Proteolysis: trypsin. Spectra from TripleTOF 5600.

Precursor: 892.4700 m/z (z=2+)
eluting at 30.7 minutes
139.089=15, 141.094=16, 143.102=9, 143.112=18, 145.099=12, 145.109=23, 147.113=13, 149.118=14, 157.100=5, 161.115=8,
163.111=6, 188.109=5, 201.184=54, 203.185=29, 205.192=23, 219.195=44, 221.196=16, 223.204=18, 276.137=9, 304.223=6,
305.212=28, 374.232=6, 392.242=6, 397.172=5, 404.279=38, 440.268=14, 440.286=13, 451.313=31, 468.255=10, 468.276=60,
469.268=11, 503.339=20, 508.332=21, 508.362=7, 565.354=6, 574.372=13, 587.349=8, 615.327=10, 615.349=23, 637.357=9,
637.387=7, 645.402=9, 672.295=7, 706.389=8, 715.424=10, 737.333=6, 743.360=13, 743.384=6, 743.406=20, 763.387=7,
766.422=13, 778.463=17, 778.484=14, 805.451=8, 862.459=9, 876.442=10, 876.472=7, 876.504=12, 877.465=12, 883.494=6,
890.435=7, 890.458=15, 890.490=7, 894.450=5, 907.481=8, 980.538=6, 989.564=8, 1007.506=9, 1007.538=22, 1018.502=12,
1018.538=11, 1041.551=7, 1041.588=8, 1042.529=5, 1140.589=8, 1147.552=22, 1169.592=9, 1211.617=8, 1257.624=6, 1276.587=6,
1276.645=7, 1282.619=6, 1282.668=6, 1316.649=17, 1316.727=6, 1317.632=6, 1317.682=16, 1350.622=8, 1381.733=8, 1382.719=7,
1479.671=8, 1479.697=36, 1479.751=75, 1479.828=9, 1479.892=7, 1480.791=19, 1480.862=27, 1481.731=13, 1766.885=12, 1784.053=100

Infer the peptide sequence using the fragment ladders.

For the precursor at m/z 892.4700 in charge state 2+, the neutral mass is 1782.925 Da.

y series, read from the C-terminus, starting from water plus a proton (19.018):
y1 451.313: +432.295 = K(+304.21)
y2 508.332: +57.019 = G
y3 637.387: +129.055 = E
y4 766.422: +129.035 = E
y6 1041.551: +275.129 = a gap consistent with F + Q
y7 1169.592: +128.041 = Q
Interval from the last y ion to the full peptide (MH+): 614.34 = a gap consistent with F + Y, after taking off the terminal +304.21

b series (read from the N-terminus; start 1.007, a proton):
b1 468.276: +467.269 = Y with the terminal +304.21
b2 615.349: +147.073 = F
b3 743.406: +128.057 = Q
b4 890.458: +147.052 = F
b6 1147.552: +257.094 = a gap consistent with C(+57.02) + P, or E + Q
Delta mass, final b ion to full peptide (MH+ minus water): 618.37 = a gap consistent with K(+304.21) + W

b 890.458 plus y 766.422 differs from the neutral mass plus two protons by 128.06 = Q

Sequence matched: (+304.21)-YFQFQEEGK(+304.21) (theoretical mass 1782.940 Da).

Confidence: 0.99
Peak annotations:
451.313  y1
508.332  y2
637.387  y3
766.422  y4
1041.551  y6
1169.592  y7
468.276  b1
615.349  b2
743.406  b3
890.458  b4
1018.538  b5
1147.552  b6
876.472  y5-H2O
877.465  y5-NH3
440.286  a1
587.349  a2
305.212  tag ion